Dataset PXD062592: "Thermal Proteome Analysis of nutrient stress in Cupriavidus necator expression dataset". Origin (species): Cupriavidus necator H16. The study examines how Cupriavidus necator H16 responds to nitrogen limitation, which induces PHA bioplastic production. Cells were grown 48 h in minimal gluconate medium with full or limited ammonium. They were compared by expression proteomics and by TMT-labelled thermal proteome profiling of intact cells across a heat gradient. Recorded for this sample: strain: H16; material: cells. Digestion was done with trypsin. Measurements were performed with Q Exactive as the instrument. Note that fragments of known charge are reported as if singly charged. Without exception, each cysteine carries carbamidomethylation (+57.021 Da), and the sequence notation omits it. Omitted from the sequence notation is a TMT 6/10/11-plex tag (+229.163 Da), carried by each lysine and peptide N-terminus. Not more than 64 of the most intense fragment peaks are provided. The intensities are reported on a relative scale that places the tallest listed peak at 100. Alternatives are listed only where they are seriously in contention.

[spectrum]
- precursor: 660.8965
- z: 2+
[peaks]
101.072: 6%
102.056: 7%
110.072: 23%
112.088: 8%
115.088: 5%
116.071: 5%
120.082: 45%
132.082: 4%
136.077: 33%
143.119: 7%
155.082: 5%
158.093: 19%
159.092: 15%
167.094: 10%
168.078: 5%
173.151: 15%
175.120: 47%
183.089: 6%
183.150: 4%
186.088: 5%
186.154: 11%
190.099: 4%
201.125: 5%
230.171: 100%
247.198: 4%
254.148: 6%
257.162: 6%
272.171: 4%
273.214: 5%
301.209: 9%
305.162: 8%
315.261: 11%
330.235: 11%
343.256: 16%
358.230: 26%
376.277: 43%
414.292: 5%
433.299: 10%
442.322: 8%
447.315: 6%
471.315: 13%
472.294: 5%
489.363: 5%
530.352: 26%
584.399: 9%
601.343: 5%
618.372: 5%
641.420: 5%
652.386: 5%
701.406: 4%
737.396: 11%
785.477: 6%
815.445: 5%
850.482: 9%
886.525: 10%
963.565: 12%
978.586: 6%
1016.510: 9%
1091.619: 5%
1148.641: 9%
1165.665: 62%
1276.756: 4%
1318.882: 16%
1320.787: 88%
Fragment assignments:
whole tag	230.17
p	1320.79
y1	175.12
imm. F	120.08
b1	358.23
y1-NH3	158.09
b2	471.32
y9	963.57
a1	330.24
y7	737.40
b7	886.53
y8	850.48
b3	584.40
y2-NH3	305.16
imm. R-NH3	112.09
imm. Q	101.07
b6	785.48
b4	641.42
p-NH3 2+	652.39
Proposed sequence: QLLGSGTIFR (confidence 99%)
Mods: only the fixed ones
Calculated mass: 1319.7764 Da
Error: +1.5 ppm
Share of listed intensity explained: 48%
Cleavages seen: 7 of 9
Protein: Pyruvate dehydrogenase E1 component (pdhA, Q59097)
Residues: 735-744
Organism: Cupriavidus necator
Termini: one end was not made by the enzyme
Stretches of unproven order: S5-G6, I8-F9